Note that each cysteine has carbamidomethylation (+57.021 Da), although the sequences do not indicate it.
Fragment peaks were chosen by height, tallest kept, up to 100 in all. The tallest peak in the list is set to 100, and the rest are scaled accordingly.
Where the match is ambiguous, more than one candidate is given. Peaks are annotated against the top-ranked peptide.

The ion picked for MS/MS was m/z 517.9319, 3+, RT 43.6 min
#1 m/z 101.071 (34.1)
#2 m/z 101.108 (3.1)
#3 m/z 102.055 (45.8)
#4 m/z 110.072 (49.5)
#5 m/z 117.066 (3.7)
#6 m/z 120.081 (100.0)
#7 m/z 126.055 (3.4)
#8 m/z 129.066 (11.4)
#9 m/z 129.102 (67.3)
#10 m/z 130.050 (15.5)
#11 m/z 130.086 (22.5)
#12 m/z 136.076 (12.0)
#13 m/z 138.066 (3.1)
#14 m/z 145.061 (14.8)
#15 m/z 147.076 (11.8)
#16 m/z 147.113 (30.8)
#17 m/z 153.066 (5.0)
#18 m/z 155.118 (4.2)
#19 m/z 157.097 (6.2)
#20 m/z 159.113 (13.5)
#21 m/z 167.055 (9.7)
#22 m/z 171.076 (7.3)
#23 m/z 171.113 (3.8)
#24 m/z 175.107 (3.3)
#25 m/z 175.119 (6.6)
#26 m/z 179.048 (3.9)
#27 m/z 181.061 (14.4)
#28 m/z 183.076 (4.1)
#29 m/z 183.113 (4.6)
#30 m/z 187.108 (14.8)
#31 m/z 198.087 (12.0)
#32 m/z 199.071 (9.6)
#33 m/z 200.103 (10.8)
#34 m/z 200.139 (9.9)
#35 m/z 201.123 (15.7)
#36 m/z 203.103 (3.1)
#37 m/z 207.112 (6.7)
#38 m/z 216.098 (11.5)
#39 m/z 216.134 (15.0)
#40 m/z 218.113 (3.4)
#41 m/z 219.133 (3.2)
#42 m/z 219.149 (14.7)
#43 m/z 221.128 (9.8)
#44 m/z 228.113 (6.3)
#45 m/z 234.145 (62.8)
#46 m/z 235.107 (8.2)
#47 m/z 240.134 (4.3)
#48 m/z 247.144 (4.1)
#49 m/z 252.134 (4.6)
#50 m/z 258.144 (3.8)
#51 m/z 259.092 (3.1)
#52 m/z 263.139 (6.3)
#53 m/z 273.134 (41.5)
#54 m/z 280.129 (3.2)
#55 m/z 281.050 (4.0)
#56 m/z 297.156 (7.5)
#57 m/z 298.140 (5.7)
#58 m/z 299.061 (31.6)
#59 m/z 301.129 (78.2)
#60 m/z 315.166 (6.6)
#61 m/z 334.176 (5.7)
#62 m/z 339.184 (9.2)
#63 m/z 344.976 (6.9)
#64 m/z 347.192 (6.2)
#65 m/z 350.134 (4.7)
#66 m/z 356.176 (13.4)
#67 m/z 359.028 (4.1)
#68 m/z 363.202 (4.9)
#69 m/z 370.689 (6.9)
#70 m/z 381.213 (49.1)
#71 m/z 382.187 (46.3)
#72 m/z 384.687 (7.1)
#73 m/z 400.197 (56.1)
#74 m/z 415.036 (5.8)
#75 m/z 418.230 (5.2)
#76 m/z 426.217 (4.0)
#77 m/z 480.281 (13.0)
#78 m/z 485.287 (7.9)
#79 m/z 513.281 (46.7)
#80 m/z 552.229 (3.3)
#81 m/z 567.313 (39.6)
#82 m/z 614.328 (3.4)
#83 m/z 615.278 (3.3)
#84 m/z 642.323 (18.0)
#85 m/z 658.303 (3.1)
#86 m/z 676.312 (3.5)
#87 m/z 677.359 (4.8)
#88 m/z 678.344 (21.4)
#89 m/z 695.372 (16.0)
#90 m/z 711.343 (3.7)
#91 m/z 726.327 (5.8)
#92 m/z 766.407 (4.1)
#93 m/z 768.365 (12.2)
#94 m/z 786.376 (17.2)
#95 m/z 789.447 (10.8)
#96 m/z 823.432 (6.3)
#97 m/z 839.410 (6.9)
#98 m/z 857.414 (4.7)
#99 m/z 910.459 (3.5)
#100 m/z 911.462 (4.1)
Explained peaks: 147.113 y(1) +K, 234.145 y(2) +S, 381.213 y(3) +F, 480.281 y(4) +V, 567.313 y(5) +S, 695.372 y(6) +Q, 766.407 y(7) +A, 823.432 y(8) +G, 910.459 y(9) +S, 301.129 b(2) +HY, 400.197 b(3) +V, 513.281 b(4) +L, 642.323 b(5) +E, 786.376 b(7) +SG, 857.414 b(8) +A, 129.102 y(1)-H2O, 130.086 y(1)-NH3, 216.134 y(2)-H2O, 363.202 y(3)-H2O, 677.359 y(6)-H2O, 678.344 y(6)-NH3, 339.184 y(6)-H2O 2+, 382.187 b(3)-H2O, 711.343 b(6)-H2O, 356.176 b(6)-H2O 2+, 768.365 b(7)-H2O, 384.687 b(7)-H2O 2+, 839.410 b(8)-H2O, 273.134 a(2), 485.287 a(4), 614.328 a(5), 117.066 internal SG-CO, 129.066 internal GA, 145.061 internal SG, 159.113 internal SV-CO, 187.108 internal SV, 198.087 internal QS-H2O, 200.103 internal AQ, 207.112 internal FS-CO, 216.098 internal QS, 219.149 internal VF-CO, 235.107 internal FS, 247.144 internal VF, 263.139 internal YV, 297.156 internal QSV-H2O, 315.166 internal QSV, 334.176 internal SVF, 101.071 imm(Q), 101.108 imm(K), 102.055 imm(E), 110.072 imm(H), 120.081 imm(F), 136.076 imm(Y)
Sequences that fit:
1. HYVLESGAQSVFSK, 99%
PTMs: none
Chemical formula: C70H106N18O22
Theoretical neutral mass: 1550.7729 Da
Precursor mass error: +0.6 ppm
Backbone bonds with an ion: 12 of 13
Measured neutral mass: 1550.774 Da
Residues the ladder does not order: H1-Y2

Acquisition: Derived from Synechococcus elongatus PCC 7942 = FACHB-805. Experimental condition: strain: PCC 7942; material: isolated thylakoid membranes; genotype: wild type; medium: BG11; treatment: growth light (40 µmol photons m-2 s-1); time: 14 days. Digestion enzyme: trypsin. The measurements were made on Q Exactive.